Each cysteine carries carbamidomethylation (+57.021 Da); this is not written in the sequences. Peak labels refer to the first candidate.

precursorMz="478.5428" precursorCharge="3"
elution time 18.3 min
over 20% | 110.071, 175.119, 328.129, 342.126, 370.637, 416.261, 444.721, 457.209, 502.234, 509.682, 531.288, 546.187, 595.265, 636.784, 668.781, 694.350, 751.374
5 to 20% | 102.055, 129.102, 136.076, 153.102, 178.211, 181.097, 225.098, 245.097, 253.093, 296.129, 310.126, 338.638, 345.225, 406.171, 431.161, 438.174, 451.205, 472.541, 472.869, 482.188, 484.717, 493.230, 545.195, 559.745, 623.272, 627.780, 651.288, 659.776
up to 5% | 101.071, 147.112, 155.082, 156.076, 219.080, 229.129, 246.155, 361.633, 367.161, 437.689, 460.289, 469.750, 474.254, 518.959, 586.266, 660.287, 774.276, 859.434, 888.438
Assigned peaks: 175.119 [y1 +R], 246.155 [y2 +A], 345.225 [y3 +V], 416.261 [y4 +A], 531.288 [y5 +D], 694.350 [y6 +Y], 751.374 [y7 +G], 888.438 [y8 +H], 444.721 [y8 2+], 502.234 [y9 2+ +D], 559.745 [y10 2+ +D], 595.265 [y11 2+ +A], 668.781 [y12 2+ +M[+15.9949]], 245.097 [b2 +PM[+15.9949]], 431.161 [b4 +AD], 546.187 [b5 +D], 342.126 [b6 2+ +H], 370.637 [b7 2+ +G], 509.682 [b9 2+ +YD], 545.195 [b10 2+ +A], 229.129 [y2-NH3], 493.230 [y9-H2O 2+], 586.266 [y11-H2O 2+], 636.784 [y12-CH4SO 2+], 659.776 [y12-H2O 2+], 181.097 [b2-CH4SO], 367.161 [b4-CH4SO], 482.188 [b5-CH4SO], 361.633 [b7-H2O 2+], 457.209 [precursor-CH4SO 3+], 472.541 [precursor-H2O 3+], 472.869 [precursor-NH3 3+], 219.080 [int M[+15.9949]A], 225.098 [int DH-CO], 253.093 [int DH], 110.071 [Imm-H], 136.076 [Imm-Y], 660.287 [y12-H2O 2+ M+1]
Leading candidate: PM[+15.9949]ADDHGYDAVAR
Probability correct: 99%
PTMs: oxidation on M2 | Elemental formula: C59H88N18O22S | Mass error: +1.7 ppm | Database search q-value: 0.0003 | Precursor neutral mass: 1432.607 Da | Order not fixed by the main ion series: none

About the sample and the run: Acquisition details: instrument Orbitrap Fusion ETD, fragmentation HCD. The sample consists of synthetic peptides.